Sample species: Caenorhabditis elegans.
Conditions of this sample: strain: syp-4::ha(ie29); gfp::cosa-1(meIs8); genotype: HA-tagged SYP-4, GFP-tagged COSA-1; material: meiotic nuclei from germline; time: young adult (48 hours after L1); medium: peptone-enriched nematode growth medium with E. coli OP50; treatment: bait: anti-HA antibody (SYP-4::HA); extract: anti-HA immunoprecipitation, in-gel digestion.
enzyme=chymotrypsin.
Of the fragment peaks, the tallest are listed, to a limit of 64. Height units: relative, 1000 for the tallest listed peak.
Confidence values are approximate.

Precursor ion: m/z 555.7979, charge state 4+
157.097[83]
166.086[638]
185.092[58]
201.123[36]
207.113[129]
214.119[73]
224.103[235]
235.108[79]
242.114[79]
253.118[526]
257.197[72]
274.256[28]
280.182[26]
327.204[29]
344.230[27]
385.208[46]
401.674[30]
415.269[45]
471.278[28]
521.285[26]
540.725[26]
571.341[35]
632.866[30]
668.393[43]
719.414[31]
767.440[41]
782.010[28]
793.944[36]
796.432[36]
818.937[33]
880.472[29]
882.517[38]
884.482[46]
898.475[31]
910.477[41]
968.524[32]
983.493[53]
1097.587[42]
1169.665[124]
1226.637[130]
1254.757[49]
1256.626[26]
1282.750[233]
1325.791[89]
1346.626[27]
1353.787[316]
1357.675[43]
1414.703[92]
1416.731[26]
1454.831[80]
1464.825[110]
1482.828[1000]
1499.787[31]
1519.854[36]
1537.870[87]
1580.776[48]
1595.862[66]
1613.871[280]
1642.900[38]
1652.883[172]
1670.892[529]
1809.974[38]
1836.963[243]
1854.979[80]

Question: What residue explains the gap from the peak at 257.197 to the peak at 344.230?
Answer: The residue mass of serine (S) is 87.032, which matches the gap of 87.033.

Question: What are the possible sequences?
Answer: KKSATATPRVELAEMGPSISF [99%]

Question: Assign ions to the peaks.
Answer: internal PS-CO (157.097); y1 (166.086); internal PS (185.092); internal SI (201.123); internal GPS-H2O (224.103); y2-H2O (235.108); internal GPS (242.114); y2 (253.118); b2 (257.197); b3-NH3 (327.204); b3 (344.230); internal PSIS (385.208); b4 (415.269); b9^2 (471.278); b13-H2O^2 (668.393); b8-H2O (767.440); b17^2 (884.482); b11 (1169.665); a12 (1254.757); b12 (1282.750); a13 (1325.791); b13 (1353.787); a14 (1454.831); b14-H2O (1464.825); b14 (1482.828); b15-H2O (1595.862); b15 (1613.871); a16 (1642.900); b16-H2O (1652.883); b16 (1670.892); b18-H2O (1836.963); b18 (1854.979)

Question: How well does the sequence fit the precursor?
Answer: The expected m/z is 555.7978, making the error +0.2 ppm.